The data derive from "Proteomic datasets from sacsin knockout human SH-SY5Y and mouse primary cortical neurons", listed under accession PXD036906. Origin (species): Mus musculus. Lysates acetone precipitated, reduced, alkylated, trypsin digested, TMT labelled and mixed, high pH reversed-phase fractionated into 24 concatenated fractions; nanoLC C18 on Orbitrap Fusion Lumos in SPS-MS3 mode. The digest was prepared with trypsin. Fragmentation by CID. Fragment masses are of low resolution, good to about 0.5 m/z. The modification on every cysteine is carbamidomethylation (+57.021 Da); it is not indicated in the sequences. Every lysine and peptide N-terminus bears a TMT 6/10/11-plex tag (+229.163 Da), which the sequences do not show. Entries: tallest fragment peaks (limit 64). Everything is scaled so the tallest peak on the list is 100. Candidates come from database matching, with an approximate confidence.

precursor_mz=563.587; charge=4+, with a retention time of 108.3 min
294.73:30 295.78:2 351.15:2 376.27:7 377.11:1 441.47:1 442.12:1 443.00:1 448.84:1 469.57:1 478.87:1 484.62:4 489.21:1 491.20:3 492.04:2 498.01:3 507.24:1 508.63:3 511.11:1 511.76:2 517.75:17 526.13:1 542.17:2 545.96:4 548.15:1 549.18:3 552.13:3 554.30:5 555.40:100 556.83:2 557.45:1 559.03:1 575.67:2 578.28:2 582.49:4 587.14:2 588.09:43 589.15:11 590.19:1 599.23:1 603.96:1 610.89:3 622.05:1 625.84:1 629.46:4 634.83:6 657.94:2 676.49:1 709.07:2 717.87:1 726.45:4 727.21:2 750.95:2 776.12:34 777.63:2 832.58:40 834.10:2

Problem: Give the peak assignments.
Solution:
y(1)+: 376.27
y(2)+: 491.20
y(3)+: 588.09
y(3)++: 294.73
y(8)++: 554.30
y(9)++: 610.89
b(11)++: 629.46
b(12)++: 657.94
b(13)++: 726.45
b(14)++: 776.12
b(15)++: 832.58
y(1)+ iso1: 377.11
y(3)+ iso1: 589.15

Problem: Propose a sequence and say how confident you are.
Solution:
  AALVGGTTMIIGHVLPDK (prob. 99%)

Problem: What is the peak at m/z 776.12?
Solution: For m/z 776.12, the assignment is b(14)++: the first 14 residues (AALVGGTTMIIGHV), charge 2+.

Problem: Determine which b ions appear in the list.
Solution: b11, b12, b13, b14 and b15.